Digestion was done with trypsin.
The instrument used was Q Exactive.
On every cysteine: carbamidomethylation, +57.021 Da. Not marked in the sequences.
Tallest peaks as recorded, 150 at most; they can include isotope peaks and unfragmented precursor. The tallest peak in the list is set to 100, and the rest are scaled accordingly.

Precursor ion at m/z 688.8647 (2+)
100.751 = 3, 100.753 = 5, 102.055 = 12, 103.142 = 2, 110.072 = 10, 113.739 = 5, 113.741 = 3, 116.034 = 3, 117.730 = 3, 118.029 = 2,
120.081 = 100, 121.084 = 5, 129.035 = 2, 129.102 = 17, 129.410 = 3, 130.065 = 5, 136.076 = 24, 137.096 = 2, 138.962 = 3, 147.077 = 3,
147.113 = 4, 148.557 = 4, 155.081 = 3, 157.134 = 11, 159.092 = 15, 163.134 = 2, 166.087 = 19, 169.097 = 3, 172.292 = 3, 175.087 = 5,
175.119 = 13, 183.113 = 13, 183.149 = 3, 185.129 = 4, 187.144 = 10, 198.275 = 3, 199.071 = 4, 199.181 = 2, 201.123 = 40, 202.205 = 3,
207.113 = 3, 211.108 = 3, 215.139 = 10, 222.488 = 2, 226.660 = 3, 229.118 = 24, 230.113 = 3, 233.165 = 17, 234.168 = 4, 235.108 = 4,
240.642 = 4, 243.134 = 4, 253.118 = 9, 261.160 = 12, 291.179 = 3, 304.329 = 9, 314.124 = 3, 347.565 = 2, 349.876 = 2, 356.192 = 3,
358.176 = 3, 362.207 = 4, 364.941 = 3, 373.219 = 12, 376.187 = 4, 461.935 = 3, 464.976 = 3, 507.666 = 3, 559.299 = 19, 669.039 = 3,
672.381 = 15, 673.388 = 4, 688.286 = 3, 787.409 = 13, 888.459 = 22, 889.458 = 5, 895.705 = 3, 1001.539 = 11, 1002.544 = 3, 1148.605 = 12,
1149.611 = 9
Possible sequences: no peptide assigned
Neutral mass: 1375.715 Da